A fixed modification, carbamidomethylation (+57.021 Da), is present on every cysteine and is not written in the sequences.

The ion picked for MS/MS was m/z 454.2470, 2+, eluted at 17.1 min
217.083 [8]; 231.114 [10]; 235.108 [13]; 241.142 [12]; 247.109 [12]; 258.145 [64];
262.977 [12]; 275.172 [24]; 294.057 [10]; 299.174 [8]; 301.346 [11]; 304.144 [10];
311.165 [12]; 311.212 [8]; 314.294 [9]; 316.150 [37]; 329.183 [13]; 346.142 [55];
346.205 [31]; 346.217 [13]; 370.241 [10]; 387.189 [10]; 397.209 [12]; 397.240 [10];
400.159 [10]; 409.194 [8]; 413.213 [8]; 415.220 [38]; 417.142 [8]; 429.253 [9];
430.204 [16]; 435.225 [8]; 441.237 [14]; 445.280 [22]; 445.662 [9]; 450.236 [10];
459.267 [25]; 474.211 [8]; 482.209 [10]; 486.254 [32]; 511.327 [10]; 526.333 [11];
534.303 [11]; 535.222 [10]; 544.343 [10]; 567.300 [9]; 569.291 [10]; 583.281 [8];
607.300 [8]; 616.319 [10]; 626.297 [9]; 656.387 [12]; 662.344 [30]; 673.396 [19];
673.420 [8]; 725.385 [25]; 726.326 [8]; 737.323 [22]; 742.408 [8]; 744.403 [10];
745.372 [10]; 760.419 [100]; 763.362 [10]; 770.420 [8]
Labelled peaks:
y2 +QK	275.172
y3 +A	346.205
y4 +V	445.280
y5 +V	544.343
y6 +E	673.396
y7 +S	760.419
b2 +FS	235.108
y2-NH3	258.145
y3-NH3	329.183
y7-H2O	742.408
b3-H2O	346.142
int(VAQ)	299.174
int(SEV)	316.150
int(SEVV)	415.220
Ranking: {"FSEVVAQK": "99%"}
Mods: none | Monoisotopic mass: 906.4811 Da | Precursor mass error: -1.8 ppm | Explained intensity: 43% | Bonds covered: 6 of 7 | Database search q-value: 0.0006 | Source protein: Clusterin (clu, A0A8C9WYQ9) | Residues: 444-451 | Neutral mass: 906.479 Da

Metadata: Protease: trypsin. MS/MS acquired on timsTOF Pro.